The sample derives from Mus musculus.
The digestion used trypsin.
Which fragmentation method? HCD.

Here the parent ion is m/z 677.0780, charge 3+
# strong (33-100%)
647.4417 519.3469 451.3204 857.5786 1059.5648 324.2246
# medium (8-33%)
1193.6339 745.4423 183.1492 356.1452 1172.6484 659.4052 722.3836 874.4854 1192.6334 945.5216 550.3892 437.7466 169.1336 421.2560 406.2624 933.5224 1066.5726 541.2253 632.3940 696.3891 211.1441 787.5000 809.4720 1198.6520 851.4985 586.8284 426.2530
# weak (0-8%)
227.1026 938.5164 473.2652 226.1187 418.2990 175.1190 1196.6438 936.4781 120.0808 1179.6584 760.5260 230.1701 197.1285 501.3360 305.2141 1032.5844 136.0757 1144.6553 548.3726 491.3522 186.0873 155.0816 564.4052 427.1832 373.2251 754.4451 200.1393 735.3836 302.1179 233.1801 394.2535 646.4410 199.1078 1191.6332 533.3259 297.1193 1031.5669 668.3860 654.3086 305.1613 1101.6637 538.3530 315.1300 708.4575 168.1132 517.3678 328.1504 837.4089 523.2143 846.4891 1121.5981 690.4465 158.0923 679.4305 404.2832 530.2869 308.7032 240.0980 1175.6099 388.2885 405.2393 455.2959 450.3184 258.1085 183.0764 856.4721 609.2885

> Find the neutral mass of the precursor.
It is 2028.212 Da, since (m/z − 1.00728) × 3 gives that value.

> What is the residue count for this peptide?
13 residues in total.

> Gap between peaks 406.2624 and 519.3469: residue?
Between the peaks lies a gap of 113.0845, matching leucine or isoleucine (L/I), for which the residue mass is 113.0841.

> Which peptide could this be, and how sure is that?
(+304.21)-TIPEEANIPIPVK(+304.21) (0.99)

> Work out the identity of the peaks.
158.0923 (int AN-CO), 169.1336 (int PV-CO), 183.1492 (int IP-CO), 186.0873 (int AN), 197.1285 (int PV), 199.1078 (int PE-CO), 211.1441 (int IP), 227.1026 (int PE), 297.1193 (int EAN-H2O), 305.2141 (tag ion), 315.1300 (int EAN), 324.2246 (y3++), 356.1452 (int PEE), 406.2624 (b1), 427.1832 (int PEEA), 451.3204 (y1), 491.3522 (a2), 501.3360 (b2-H2O), 519.3469 (b2), 541.2253 (int PEEAN), 550.3892 (y2), 647.4417 (y3), 654.3086 (int PEEANI), 745.4423 (b4), 760.5260 (y4), 846.4891 (a5), 856.4721 (b5-H2O), 857.5786 (y5), 874.4854 (b5), 945.5216 (b6), 1031.5669 (a7), 1059.5648 (b7), 1144.6553 (a8), 1172.6484 (b8)

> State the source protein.
Peptidyl-glycine alpha-amidating monooxygenase (Pam, P97467), residues 344 to 356.

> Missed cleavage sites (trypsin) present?
No missed sites.